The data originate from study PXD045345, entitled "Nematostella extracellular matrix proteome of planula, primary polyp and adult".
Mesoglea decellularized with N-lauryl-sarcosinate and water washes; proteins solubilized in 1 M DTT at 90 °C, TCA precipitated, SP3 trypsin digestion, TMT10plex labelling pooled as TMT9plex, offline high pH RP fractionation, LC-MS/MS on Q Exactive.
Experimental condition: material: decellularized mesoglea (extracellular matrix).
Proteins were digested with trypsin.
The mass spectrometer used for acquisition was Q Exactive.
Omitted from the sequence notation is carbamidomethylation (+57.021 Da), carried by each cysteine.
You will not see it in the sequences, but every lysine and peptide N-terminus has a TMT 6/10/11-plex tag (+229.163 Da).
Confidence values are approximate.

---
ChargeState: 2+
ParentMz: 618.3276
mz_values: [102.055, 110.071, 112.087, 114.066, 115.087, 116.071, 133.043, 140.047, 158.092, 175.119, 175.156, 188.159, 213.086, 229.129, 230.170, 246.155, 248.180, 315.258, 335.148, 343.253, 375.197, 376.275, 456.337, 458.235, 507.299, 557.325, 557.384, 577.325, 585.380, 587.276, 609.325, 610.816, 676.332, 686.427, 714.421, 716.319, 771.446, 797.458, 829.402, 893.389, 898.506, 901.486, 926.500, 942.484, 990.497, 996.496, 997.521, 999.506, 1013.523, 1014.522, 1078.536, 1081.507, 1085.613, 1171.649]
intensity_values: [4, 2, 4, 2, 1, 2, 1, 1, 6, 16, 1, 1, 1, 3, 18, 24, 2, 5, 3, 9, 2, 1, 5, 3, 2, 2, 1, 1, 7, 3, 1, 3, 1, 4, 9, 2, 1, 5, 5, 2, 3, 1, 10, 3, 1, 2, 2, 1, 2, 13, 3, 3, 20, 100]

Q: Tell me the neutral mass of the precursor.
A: Computed: 1234.641 Da. Method: (m/z − 1.00728) × 2.

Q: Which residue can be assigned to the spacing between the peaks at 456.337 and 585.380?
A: With a residue mass of 129.043, glutamate (E) matches the gap of 129.043.

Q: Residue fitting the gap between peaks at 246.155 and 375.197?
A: The gap amounts to 129.042; the matching residue is glutamate (E) at residue mass 129.043.

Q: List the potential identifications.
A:
1. LLEEM(ox)EAR, probability 0.99

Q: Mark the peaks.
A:
immonium E	102.055
immonium R-NH3	112.087
y1-NH3	158.092
y1	175.119
y2-NH3	229.129
whole tag	230.170
y2	246.155
a1	315.258
b1	343.253
y3	375.197
b2	456.337
y4-CH4SO	458.235
a3	557.384
b3	585.380
y5-CH4SO	587.276
parent-H2O++	609.325
a4	686.427
b4	714.421
y6-CH4SO	716.319
b5-CH4SO	797.458
y7-CH4SO	829.402
b6-CH4SO	926.500
b6	990.497

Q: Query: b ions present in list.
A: b1, b2, b3, b4 and b6.

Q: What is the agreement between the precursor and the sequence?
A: That is an error of -1.9 ppm, since the calculated m/z is 618.3288.

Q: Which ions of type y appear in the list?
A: y1, y2 and y3.

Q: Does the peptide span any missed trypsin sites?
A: Count: 0.